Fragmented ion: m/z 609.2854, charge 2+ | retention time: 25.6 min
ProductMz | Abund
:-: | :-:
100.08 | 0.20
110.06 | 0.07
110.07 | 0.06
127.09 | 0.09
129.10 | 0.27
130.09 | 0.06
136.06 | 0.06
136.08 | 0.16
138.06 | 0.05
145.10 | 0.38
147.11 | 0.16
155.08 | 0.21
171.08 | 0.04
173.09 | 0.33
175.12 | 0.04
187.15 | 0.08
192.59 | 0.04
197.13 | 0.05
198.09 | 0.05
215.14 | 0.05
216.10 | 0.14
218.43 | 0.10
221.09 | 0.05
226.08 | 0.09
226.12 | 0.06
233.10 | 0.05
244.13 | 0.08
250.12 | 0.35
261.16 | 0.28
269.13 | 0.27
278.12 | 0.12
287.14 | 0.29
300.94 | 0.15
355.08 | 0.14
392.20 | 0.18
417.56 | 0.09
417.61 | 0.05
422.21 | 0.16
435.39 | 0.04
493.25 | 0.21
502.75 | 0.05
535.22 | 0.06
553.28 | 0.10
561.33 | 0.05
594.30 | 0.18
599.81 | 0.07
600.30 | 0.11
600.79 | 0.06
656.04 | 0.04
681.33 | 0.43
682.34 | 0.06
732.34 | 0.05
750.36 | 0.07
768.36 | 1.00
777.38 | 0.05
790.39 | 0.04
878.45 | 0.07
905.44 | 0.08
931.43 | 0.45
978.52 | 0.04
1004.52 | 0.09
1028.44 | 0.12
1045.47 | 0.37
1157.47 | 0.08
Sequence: ATNYSSTTMNK
Conf.: 99%
Also possible: none in contention
Modified residues: none; Molecular formula: C49H80N14O20S; Monoisotopic mass: 1216.5394 Da; Matched intensity: 66%; Bond coverage: 9 of 10; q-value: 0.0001; Order not fixed by the main ion series: A1-T2
Fragment assignments: 147.11 -> y1, 261.16 -> y2, 392.20 -> y3, 493.25 -> y4, 594.30 -> y5, 681.33 -> y6, 768.36 -> y7, 931.43 -> y8, 1045.47 -> y9, 173.09 -> b2, 287.14 -> b3, 129.10 -> y1-H2O, 130.09 -> y1-NH3, 244.13 -> y2-NH3, 155.08 -> b2-H2O, 269.13 -> b3-H2O, 145.10 -> a2, 198.09 -> internal TN-H2O, 216.10 -> internal TN, 233.10 -> internal TM, 250.12 -> internal NY-CO, 278.12 -> internal NY, 136.08 -> immonium Y

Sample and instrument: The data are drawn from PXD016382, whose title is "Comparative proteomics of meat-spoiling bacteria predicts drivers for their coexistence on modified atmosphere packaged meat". Conditions of this sample: material: bacterial cells; medium: meat simulation medium; time: exponential growth phase. Digestion: trypsin. Acquisition: HCD on Q Exactive HF-X.